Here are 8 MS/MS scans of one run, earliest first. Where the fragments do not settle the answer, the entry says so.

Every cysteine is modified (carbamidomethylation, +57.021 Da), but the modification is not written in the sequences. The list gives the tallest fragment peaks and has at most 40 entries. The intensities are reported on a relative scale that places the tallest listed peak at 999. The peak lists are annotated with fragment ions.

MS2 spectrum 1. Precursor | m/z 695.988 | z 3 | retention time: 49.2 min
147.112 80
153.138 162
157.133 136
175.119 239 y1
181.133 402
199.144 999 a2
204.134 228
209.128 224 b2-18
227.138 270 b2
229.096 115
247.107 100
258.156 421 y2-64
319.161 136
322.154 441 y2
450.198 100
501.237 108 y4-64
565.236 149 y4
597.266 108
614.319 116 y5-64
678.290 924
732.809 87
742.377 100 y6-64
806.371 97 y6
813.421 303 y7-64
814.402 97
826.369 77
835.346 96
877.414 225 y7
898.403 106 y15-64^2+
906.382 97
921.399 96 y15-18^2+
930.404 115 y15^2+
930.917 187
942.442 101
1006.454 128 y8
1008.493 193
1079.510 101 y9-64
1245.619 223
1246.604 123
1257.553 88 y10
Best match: (ac)-ALEDETKNHEAQIQDM(ox)R (confidence 85%)
Cleavages seen: 8 of 16 | Organism: Mus musculus | Measured neutral mass: 2084.942 Da | Order not fixed by the main ion series: A1-L2, E3-K7, N8-H9, Q12-I13, Q14-D15

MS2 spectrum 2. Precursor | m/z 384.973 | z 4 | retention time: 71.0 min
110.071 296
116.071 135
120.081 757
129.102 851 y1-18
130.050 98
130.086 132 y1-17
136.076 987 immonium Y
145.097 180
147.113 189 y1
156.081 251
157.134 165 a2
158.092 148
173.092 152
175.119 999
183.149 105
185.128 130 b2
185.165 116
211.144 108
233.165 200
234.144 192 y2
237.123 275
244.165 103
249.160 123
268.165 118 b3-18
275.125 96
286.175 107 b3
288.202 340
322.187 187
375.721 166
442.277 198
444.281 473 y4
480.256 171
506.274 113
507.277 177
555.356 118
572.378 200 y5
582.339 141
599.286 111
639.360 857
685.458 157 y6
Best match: LATATETYIKPISK with an M+1 precursor (confidence 99%)
Cleavages seen: 7 of 13 | Organism: Mus musculus | Measured neutral mass: 1535.863 Da (M+1 peak) | Order not fixed by the main ion series: L1-A2, A4-Y8, P11-I12

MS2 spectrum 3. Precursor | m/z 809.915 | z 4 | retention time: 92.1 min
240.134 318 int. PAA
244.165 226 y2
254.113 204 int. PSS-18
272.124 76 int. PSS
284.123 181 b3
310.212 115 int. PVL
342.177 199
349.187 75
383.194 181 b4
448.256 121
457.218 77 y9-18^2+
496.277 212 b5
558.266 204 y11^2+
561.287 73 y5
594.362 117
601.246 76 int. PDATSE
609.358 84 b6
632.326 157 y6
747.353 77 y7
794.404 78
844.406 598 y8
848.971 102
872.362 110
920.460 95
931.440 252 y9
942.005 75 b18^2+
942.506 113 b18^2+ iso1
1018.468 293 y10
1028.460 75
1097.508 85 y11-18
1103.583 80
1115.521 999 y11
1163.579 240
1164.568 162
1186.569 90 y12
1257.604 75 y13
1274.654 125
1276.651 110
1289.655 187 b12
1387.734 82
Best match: ADPVLLNN(deam)HSNLKPAPTVPAAPSSPDATSEPK (confidence 35%); ADPVLLN(deam)NHSNLKPAPTVPAAPSSPDATSEPK (confidence 35%); ADPVLLNNHSN(deam)LKPAPTVPAAPSSPDATSEPK (confidence 25%)
Same sequence; the site is what is uncertain.
Organism: Mus musculus | Measured neutral mass: 3235.631 Da

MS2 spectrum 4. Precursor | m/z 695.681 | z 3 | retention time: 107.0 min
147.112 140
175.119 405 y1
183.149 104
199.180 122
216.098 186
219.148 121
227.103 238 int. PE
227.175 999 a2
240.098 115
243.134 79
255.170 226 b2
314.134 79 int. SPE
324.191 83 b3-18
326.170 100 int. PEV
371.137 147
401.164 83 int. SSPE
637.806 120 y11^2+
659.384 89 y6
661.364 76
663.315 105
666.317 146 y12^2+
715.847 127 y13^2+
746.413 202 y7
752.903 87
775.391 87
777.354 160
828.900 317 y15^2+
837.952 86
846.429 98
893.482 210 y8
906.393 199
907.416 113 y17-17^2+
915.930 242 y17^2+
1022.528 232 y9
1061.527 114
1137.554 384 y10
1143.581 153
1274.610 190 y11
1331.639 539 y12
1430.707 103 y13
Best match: (ac)-LVSSPEVGHDEFSTQALAR (confidence 75%)
Measured neutral mass: 2084.021 Da

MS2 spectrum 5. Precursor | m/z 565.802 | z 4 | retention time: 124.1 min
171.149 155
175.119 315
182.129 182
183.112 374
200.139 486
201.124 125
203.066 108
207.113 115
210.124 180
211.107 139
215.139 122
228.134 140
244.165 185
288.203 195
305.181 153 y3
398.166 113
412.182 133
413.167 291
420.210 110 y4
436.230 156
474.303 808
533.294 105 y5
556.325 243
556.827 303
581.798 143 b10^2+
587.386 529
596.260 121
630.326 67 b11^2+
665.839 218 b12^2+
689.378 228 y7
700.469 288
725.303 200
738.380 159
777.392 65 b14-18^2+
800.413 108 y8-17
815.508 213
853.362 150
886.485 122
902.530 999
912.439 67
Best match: (ac)-RLEAELAAHEPAIQGVLDTGK (confidence 25%)
Measured neutral mass: 2259.179 Da

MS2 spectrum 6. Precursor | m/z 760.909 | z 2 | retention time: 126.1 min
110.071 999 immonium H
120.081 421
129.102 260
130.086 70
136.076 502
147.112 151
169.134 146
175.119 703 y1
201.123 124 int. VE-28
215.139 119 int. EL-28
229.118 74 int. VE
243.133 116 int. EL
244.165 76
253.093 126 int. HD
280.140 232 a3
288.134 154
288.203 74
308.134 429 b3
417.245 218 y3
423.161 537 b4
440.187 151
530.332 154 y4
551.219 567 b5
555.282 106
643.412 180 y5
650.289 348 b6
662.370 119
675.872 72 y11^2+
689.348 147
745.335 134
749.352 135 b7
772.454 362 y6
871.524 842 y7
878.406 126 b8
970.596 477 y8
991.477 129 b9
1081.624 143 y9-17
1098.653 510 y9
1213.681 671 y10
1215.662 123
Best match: (+26)-SGHDQVVELLLER (confidence 90%)
Cleavages seen: 10 of 12 | Organism: Mus musculus | Measured neutral mass: 1519.803 Da | Order not fixed by the main ion series: S1-G2, L11-E12

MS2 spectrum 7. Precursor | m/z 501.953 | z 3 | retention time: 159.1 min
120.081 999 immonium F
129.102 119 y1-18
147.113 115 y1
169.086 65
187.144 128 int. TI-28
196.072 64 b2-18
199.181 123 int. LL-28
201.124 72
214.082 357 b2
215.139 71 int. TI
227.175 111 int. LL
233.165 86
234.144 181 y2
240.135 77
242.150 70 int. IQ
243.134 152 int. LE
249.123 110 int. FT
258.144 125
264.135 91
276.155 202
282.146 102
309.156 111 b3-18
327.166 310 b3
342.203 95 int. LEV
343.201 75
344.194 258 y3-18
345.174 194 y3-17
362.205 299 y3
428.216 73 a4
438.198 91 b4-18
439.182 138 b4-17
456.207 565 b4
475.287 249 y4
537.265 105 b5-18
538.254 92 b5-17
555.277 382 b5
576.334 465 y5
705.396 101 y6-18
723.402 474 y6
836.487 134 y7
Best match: (ac)-GNLEVLLFTIQSK (confidence 85%)
Cleavages seen: 11 of 12 | Measured neutral mass: 1502.837 Da | Order not fixed by the main ion series: G1-N2

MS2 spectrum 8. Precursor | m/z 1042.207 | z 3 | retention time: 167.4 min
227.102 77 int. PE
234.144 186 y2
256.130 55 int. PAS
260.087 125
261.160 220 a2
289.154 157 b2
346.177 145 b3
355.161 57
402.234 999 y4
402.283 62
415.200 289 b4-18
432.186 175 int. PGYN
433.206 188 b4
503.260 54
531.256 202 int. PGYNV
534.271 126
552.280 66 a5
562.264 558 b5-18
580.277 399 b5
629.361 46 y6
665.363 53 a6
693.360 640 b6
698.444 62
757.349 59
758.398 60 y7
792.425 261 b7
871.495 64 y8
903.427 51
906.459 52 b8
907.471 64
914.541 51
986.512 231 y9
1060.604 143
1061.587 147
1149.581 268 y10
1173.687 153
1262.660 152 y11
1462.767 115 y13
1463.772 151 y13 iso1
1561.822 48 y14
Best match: (+26)-VYGSFLVNPEPGYNVSLLYDLENLPASK (confidence 90%)
Cleavages seen: 17 of 27 | Organism: Mus musculus | Measured neutral mass: 3123.599 Da | Order not fixed by the main ion series: V1-Y2, P9-N14, S16-L17, N23-L24, P25-A26, S27-K28

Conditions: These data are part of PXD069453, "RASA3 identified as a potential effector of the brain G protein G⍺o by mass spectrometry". Source organism: Mus musculus. Conditions of this sample: material: whole brain lysate immunoprecipitate; treatment: anti-Gαo IP, GDP; dose: 100 µM nucleotide; extract: gel plug in-gel tryptic digest. Digest: trypsin. The peptides were measured on Q Exactive Plus.